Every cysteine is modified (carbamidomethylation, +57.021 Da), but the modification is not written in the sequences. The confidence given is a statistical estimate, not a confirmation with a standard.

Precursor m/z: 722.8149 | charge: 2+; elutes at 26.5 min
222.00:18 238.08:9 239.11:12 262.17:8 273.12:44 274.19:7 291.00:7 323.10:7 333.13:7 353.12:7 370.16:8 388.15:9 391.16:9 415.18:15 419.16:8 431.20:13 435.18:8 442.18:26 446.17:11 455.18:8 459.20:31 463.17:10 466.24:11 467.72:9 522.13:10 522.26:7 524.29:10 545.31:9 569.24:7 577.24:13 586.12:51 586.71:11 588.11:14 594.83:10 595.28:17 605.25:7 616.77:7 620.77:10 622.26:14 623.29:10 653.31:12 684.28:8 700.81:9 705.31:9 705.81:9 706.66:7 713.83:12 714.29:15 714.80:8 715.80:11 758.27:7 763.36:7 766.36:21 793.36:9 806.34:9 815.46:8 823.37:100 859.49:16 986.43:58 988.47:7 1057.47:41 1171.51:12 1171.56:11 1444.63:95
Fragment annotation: {"y4": 466.24, "y5 +E": 595.28, "y7 +NG": 766.36, "y8 +G": 823.37, "y9 +Y": 986.43, "y10 +A": 1057.47, "y11 +N": 1171.51, "b3 +WSN": 388.15, "b4 +A": 459.20, "b5 +Y": 622.26, "y8-NH3": 806.34, "y11-H2O++": 577.24, "y12-H2O++": 620.77, "a4": 431.20, "p-NH3++": 714.29, "p": 1444.63, "SNA internal": 273.12, "GEGF internal": 391.16}
Leading candidate: WSNAYGNGEGFSR
Chance of being right: 0.99
Mods: none
Formula: C63H85N19O21
Intensity explained: 52%
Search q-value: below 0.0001
Source protein: Amylosucrase SucB (CCNA_01193, A0A0H3C6Q6)
Residues: 398-410
Order not fixed by the main ion series: W1-S2, N7-G8, G10-R13

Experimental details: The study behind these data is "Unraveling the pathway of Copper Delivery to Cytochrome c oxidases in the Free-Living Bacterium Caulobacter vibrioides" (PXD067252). The biological material was derived from Caulobacter vibrioides NA1000. Sample details: strain: NA1000; material: whole cells. Cleaved with trypsin. Data acquired on timsTOF Pro.